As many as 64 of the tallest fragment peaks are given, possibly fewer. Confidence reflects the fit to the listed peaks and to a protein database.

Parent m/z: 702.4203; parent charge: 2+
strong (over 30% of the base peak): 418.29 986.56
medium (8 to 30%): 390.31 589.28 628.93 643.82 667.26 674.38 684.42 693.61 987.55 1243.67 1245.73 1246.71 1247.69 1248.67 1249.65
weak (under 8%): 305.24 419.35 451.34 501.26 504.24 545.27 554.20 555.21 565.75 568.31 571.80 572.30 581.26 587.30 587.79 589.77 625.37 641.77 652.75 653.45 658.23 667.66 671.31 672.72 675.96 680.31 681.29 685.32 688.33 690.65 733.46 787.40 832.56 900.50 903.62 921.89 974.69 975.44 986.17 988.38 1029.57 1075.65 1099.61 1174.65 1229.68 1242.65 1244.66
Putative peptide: [+304.2071]-LPFAVAATGPR
Confidence: confident, 99%
PTMs: a TMTpro tag on the N-terminus; Molecular formula: C59[13C]7H107N15[15N]2O16; Theoretical neutral mass: 1402.8257 Da; Precursor mass error: +0.2 ppm; Intensity explained: 45%; Bonds covered: 7 of 10; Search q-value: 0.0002; Observed mass: 1402.826 Da; Stretches of unproven order: P2-A4, G9-P10
Peak assignments: y5 501.26, y6 +A 572.30, y7 +V 671.31, y10 +PFA 986.56, b1 +[+304.2071]-L 418.29, b4 +PFA 733.46, b5 +V 832.56, b6 +A 903.62, b7 +A 974.69, b8 +T 1075.65, b10 +GP 1229.68, y6-NH3 555.21, y7-H2O 653.45, a1 390.31, prec-H2O^2 693.61, b1 iso1 419.35, y10 iso1 987.55

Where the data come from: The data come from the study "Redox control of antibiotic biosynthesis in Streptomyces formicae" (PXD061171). This one is from Streptomyces formicae. Sample details: material: whole-cell biomass; medium: SFM agar; time: 5 days growth. Enzyme: trypsin. The instrument was Orbitrap Eclipse, and the fragmentation method was CID. Fragment tolerance: 0.5 m/z.